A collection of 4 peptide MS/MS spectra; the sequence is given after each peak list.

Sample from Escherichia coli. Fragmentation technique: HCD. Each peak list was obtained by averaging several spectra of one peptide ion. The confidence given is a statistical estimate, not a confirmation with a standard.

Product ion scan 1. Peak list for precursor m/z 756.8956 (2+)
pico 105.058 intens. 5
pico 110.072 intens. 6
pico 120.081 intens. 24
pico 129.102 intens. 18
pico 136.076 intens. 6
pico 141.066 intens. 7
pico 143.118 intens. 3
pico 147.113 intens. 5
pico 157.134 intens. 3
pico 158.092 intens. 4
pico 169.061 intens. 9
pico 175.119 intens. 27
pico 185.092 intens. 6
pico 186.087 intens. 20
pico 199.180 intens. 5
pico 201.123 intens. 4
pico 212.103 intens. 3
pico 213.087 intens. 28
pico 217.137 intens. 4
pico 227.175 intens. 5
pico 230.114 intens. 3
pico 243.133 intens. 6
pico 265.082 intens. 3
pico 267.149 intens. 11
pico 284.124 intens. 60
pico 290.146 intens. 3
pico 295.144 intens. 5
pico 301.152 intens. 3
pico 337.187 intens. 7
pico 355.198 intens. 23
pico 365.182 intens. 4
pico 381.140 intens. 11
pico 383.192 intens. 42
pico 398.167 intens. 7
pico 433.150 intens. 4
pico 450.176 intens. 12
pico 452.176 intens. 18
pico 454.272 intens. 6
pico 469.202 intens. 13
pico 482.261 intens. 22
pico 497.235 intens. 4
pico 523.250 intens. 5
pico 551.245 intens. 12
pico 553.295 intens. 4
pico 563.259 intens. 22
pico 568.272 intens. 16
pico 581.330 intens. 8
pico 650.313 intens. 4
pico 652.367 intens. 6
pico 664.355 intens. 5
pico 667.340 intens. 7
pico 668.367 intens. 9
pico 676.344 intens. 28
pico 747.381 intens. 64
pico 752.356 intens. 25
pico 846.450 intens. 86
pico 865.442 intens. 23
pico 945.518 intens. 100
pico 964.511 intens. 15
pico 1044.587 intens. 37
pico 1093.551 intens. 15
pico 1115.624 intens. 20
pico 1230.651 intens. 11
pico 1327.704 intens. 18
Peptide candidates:
- ANPDAVVVAIIC(+57.02)DR 99%
Modified residues: carbamidomethylation on C12
Explained intensity: 74%
Protein's organism: Escherichia coli
Residues whose order the peaks leave open: A1-N2
Assignments:
pico 105.058 intens. 5 = ?
pico 110.072 intens. 6 = ?
pico 120.081 intens. 24 = ?
pico 129.102 intens. 18 = ?
pico 136.076 intens. 6 = ?
pico 141.066 intens. 7 = ?
pico 143.118 intens. 3 = ?
pico 147.113 intens. 5 = ?
pico 157.134 intens. 3 = ?
pico 158.092 intens. 4 = a2
pico 169.061 intens. 9 = b2-NH3
pico 175.119 intens. 27 = y1
pico 185.092 intens. 6 = int PD-CO
pico 186.087 intens. 20 = b2
pico 199.180 intens. 5 = int II-CO
pico 201.123 intens. 4 = ?
pico 212.103 intens. 3 = int NP
pico 213.087 intens. 28 = int PD
pico 217.137 intens. 4 = ?
pico 227.175 intens. 5 = int II
pico 230.114 intens. 3 = ?
pico 243.133 intens. 6 = ?
pico 265.082 intens. 3 = ?
pico 267.149 intens. 11 = ?
pico 284.124 intens. 60 = int PDA
pico 290.146 intens. 3 = y2
pico 295.144 intens. 5 = ?
pico 301.152 intens. 3 = ?
pico 337.187 intens. 7 = ?
pico 355.198 intens. 23 = ?
pico 365.182 intens. 4 = ?
pico 381.140 intens. 11 = b4-NH3
pico 383.192 intens. 42 = int PDAV
pico 398.167 intens. 7 = b4
pico 433.150 intens. 4 = y3-NH3
pico 450.176 intens. 12 = y3
pico 452.176 intens. 18 = b5-NH3
pico 454.272 intens. 6 = ?
pico 469.202 intens. 13 = b5
pico 482.261 intens. 22 = int PDAVV
pico 497.235 intens. 4 = ?
pico 523.250 intens. 5 = ?
pico 551.245 intens. 12 = b6-NH3
pico 553.295 intens. 4 = ?
pico 563.259 intens. 22 = y4
pico 568.272 intens. 16 = b6
pico 581.330 intens. 8 = int PDAVVV
pico 650.313 intens. 4 = b7-NH3
pico 652.367 intens. 6 = ?
pico 664.355 intens. 5 = y12^2+
pico 667.340 intens. 7 = b7
pico 668.367 intens. 9 = ?
pico 676.344 intens. 28 = y5
pico 747.381 intens. 64 = y6
pico 752.356 intens. 25 = ?
pico 846.450 intens. 86 = y7
pico 865.442 intens. 23 = ?
pico 945.518 intens. 100 = y8
pico 964.511 intens. 15 = ?
pico 1044.587 intens. 37 = y9
pico 1093.551 intens. 15 = ?
pico 1115.624 intens. 20 = y10
pico 1230.651 intens. 11 = y11
pico 1327.704 intens. 18 = y12

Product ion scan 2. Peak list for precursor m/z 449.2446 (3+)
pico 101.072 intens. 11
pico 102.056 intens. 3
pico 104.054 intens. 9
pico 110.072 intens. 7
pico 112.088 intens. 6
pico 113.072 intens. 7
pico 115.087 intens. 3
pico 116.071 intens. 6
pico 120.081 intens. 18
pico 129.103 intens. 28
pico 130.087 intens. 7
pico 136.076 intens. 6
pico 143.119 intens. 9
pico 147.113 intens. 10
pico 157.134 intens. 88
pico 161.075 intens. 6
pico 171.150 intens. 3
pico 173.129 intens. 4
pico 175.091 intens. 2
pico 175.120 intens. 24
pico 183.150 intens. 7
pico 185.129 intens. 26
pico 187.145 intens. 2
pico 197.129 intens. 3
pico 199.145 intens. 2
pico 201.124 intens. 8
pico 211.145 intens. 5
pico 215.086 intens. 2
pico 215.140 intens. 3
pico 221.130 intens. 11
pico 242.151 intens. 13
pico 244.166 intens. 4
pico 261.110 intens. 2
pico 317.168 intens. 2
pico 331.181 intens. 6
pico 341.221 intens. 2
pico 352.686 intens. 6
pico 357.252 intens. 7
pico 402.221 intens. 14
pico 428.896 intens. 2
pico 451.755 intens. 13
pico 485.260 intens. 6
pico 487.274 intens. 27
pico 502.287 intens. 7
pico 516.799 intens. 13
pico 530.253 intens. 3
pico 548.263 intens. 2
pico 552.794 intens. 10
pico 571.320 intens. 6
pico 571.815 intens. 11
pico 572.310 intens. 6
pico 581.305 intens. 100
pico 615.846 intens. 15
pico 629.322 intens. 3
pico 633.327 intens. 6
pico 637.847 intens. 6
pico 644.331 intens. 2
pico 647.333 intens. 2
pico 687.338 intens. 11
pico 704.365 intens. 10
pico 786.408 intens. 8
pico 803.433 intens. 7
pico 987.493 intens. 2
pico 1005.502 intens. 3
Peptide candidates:
- ALGMAVVAMGGGRR 99%
Modified residues: none
Explained intensity: 61%
Protein's organism: Escherichia coli
Residues whose order the peaks leave open: G10-R13
Assignments:
pico 101.072 intens. 11 = ?
pico 102.056 intens. 3 = ?
pico 104.054 intens. 9 = immonium M
pico 110.072 intens. 7 = ?
pico 112.088 intens. 6 = immonium R-NH3
pico 113.072 intens. 7 = ?
pico 115.087 intens. 3 = ?
pico 116.071 intens. 6 = ?
pico 120.081 intens. 18 = ?
pico 129.103 intens. 28 = ?
pico 130.087 intens. 7 = ?
pico 136.076 intens. 6 = ?
pico 143.119 intens. 9 = ?
pico 147.113 intens. 10 = ?
pico 157.134 intens. 88 = a2
pico 161.075 intens. 6 = ?
pico 171.150 intens. 3 = int VV-CO
pico 173.129 intens. 4 = ?
pico 175.091 intens. 2 = ?
pico 175.120 intens. 24 = y1
pico 183.150 intens. 7 = ?
pico 185.129 intens. 26 = b2
pico 187.145 intens. 2 = ?
pico 197.129 intens. 3 = ?
pico 199.145 intens. 2 = int VV
pico 201.124 intens. 8 = ?
pico 211.145 intens. 5 = ?
pico 215.086 intens. 2 = ?
pico 215.140 intens. 3 = ?
pico 221.130 intens. 11 = ?
pico 242.151 intens. 13 = b3
pico 244.166 intens. 4 = ?
pico 261.110 intens. 2 = ?
pico 317.168 intens. 2 = y6^2+
pico 331.181 intens. 6 = ?
pico 341.221 intens. 2 = int AVVA
pico 352.686 intens. 6 = y7^2+
pico 357.252 intens. 7 = ?
pico 402.221 intens. 14 = y8^2+
pico 428.896 intens. 2 = ?
pico 451.755 intens. 13 = y9^2+
pico 485.260 intens. 6 = y5-NH3
pico 487.274 intens. 27 = y10^2+
pico 502.287 intens. 7 = y5
pico 516.799 intens. 13 = ?
pico 530.253 intens. 3 = ?
pico 548.263 intens. 2 = ?
pico 552.794 intens. 10 = y11^2+
pico 571.320 intens. 6 = ?
pico 571.815 intens. 11 = ?
pico 572.310 intens. 6 = ?
pico 581.305 intens. 100 = y12^2+
pico 615.846 intens. 15 = ?
pico 629.322 intens. 3 = ?
pico 633.327 intens. 6 = y6
pico 637.847 intens. 6 = y13^2+
pico 644.331 intens. 2 = ?
pico 647.333 intens. 2 = ?
pico 687.338 intens. 11 = y7-NH3
pico 704.365 intens. 10 = y7
pico 786.408 intens. 8 = y8-NH3
pico 803.433 intens. 7 = y8
pico 987.493 intens. 2 = ?
pico 1005.502 intens. 3 = ?

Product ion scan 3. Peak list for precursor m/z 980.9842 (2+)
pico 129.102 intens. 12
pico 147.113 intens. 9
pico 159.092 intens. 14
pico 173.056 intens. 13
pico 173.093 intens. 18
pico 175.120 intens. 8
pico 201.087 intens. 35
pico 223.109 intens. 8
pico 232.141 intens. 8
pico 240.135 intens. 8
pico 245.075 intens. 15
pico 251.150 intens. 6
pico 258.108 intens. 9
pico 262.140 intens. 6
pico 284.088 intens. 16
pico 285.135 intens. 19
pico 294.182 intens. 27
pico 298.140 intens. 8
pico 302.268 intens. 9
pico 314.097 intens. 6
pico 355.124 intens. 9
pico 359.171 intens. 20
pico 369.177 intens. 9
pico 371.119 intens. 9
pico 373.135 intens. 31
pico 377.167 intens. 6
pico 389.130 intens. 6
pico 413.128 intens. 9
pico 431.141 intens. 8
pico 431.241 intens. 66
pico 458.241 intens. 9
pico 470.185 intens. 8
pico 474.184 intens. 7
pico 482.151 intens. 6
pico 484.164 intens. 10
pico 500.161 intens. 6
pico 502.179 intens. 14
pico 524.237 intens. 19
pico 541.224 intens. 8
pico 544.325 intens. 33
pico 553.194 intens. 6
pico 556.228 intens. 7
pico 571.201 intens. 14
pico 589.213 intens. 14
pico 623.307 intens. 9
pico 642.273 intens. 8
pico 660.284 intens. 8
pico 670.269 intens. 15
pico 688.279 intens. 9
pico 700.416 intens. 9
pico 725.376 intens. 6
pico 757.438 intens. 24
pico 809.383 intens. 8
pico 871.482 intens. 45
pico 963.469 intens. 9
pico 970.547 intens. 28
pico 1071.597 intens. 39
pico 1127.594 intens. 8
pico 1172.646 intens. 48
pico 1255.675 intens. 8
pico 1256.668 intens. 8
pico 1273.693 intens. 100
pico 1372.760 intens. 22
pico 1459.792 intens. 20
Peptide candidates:
- AEGDESVTTTVNGGVIHFK 99%
Modified residues: none
Explained intensity: 74%
Residues whose order the peaks leave open: A1-E2, G14-V15
Assignments:
pico 129.102 intens. 12 = y1-H2O
pico 147.113 intens. 9 = y1
pico 159.092 intens. 14 = ?
pico 173.056 intens. 13 = int GD
pico 173.093 intens. 18 = a2
pico 175.120 intens. 8 = ?
pico 201.087 intens. 35 = b2
pico 223.109 intens. 8 = ?
pico 232.141 intens. 8 = ?
pico 240.135 intens. 8 = ?
pico 245.075 intens. 15 = int DE
pico 251.150 intens. 6 = int IH
pico 258.108 intens. 9 = b3
pico 262.140 intens. 6 = ?
pico 284.088 intens. 16 = ?
pico 285.135 intens. 19 = int HF
pico 294.182 intens. 27 = y2
pico 298.140 intens. 8 = ?
pico 302.268 intens. 9 = ?
pico 314.097 intens. 6 = ?
pico 355.124 intens. 9 = b4-H2O
pico 359.171 intens. 20 = ?
pico 369.177 intens. 9 = ?
pico 371.119 intens. 9 = ?
pico 373.135 intens. 31 = b4
pico 377.167 intens. 6 = ?
pico 389.130 intens. 6 = int GDES
pico 413.128 intens. 9 = ?
pico 431.141 intens. 8 = int EGDE
pico 431.241 intens. 66 = y3
pico 458.241 intens. 9 = ?
pico 470.185 intens. 8 = ?
pico 474.184 intens. 7 = a5
pico 482.151 intens. 6 = ?
pico 484.164 intens. 10 = b5-H2O
pico 500.161 intens. 6 = ?
pico 502.179 intens. 14 = b5
pico 524.237 intens. 19 = ?
pico 541.224 intens. 8 = ?
pico 544.325 intens. 33 = y4
pico 553.194 intens. 6 = ?
pico 556.228 intens. 7 = ?
pico 571.201 intens. 14 = b6-H2O
pico 589.213 intens. 14 = b6
pico 623.307 intens. 9 = ?
pico 642.273 intens. 8 = ?
pico 660.284 intens. 8 = a7
pico 670.269 intens. 15 = b7-H2O
pico 688.279 intens. 9 = b7
pico 700.416 intens. 9 = y6
pico 725.376 intens. 6 = ?
pico 757.438 intens. 24 = y7
pico 809.383 intens. 8 = ?
pico 871.482 intens. 45 = y8
pico 963.469 intens. 9 = ?
pico 970.547 intens. 28 = y9
pico 1071.597 intens. 39 = y10
pico 1127.594 intens. 8 = ?
pico 1172.646 intens. 48 = y11
pico 1255.675 intens. 8 = y12-H2O
pico 1256.668 intens. 8 = y12-NH3
pico 1273.693 intens. 100 = y12
pico 1372.760 intens. 22 = y13
pico 1459.792 intens. 20 = y14

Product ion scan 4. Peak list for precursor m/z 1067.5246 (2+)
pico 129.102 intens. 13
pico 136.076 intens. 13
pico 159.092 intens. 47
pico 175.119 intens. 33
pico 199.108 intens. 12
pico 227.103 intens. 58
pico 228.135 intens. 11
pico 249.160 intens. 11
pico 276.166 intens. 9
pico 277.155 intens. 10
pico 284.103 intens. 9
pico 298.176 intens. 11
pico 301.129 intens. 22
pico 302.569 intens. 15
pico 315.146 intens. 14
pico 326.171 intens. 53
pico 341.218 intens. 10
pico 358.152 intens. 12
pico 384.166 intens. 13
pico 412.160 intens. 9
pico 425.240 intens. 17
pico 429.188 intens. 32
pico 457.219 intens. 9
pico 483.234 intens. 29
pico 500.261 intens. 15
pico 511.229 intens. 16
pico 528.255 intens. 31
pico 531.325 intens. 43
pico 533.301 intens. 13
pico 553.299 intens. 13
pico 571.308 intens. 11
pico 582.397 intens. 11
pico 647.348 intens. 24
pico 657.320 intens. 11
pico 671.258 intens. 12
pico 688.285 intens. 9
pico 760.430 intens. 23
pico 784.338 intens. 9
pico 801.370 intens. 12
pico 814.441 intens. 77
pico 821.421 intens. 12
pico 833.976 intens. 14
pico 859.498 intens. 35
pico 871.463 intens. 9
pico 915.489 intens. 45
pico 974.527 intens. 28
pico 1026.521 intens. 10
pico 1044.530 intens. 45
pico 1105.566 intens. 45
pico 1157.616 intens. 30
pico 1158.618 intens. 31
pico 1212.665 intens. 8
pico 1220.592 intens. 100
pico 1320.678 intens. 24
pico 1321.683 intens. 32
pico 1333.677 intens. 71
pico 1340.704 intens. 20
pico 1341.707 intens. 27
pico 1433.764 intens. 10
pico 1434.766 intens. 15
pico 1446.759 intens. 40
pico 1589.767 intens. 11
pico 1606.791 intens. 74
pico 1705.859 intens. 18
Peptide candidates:
- AGWNVC(+57.02)LIDMDVLNGTVTR 99%
Modified residues: carbamidomethylation on C6
Explained intensity: 50%
Residues whose order the peaks leave open: A1-W3, G15-V17
Assignments:
pico 129.102 intens. 13 = ?
pico 136.076 intens. 13 = ?
pico 159.092 intens. 47 = immonium W
pico 175.119 intens. 33 = y1
pico 199.108 intens. 12 = ?
pico 227.103 intens. 58 = ?
pico 228.135 intens. 11 = int LN
pico 249.160 intens. 11 = ?
pico 276.166 intens. 9 = y2
pico 277.155 intens. 10 = ?
pico 284.103 intens. 9 = ?
pico 298.176 intens. 11 = ?
pico 301.129 intens. 22 = int WN
pico 302.569 intens. 15 = ?
pico 315.146 intens. 14 = b3
pico 326.171 intens. 53 = ?
pico 341.218 intens. 10 = ?
pico 358.152 intens. 12 = int GWN
pico 384.166 intens. 13 = ?
pico 412.160 intens. 9 = b4-NH3
pico 425.240 intens. 17 = ?
pico 429.188 intens. 32 = b4
pico 457.219 intens. 9 = int GWNV
pico 483.234 intens. 29 = ?
pico 500.261 intens. 15 = a5
pico 511.229 intens. 16 = b5-NH3
pico 528.255 intens. 31 = b5
pico 531.325 intens. 43 = ?
pico 533.301 intens. 13 = y5
pico 553.299 intens. 13 = ?
pico 571.308 intens. 11 = ?
pico 582.397 intens. 11 = ?
pico 647.348 intens. 24 = y6
pico 657.320 intens. 11 = ?
pico 671.258 intens. 12 = b6-NH3
pico 688.285 intens. 9 = b6
pico 760.430 intens. 23 = y7
pico 784.338 intens. 9 = b7-NH3
pico 801.370 intens. 12 = b7
pico 814.441 intens. 77 = ?
pico 821.421 intens. 12 = ?
pico 833.976 intens. 14 = ?
pico 859.498 intens. 35 = y8
pico 871.463 intens. 9 = ?
pico 915.489 intens. 45 = ?
pico 974.527 intens. 28 = y9
pico 1026.521 intens. 10 = ?
pico 1044.530 intens. 45 = ?
pico 1105.566 intens. 45 = y10
pico 1157.616 intens. 30 = ?
pico 1158.618 intens. 31 = ?
pico 1212.665 intens. 8 = ?
pico 1220.592 intens. 100 = y11
pico 1320.678 intens. 24 = ?
pico 1321.683 intens. 32 = ?
pico 1333.677 intens. 71 = y12
pico 1340.704 intens. 20 = ?
pico 1341.707 intens. 27 = ?
pico 1433.764 intens. 10 = ?
pico 1434.766 intens. 15 = ?
pico 1446.759 intens. 40 = y13
pico 1589.767 intens. 11 = y14-NH3
pico 1606.791 intens. 74 = y14
pico 1705.859 intens. 18 = y15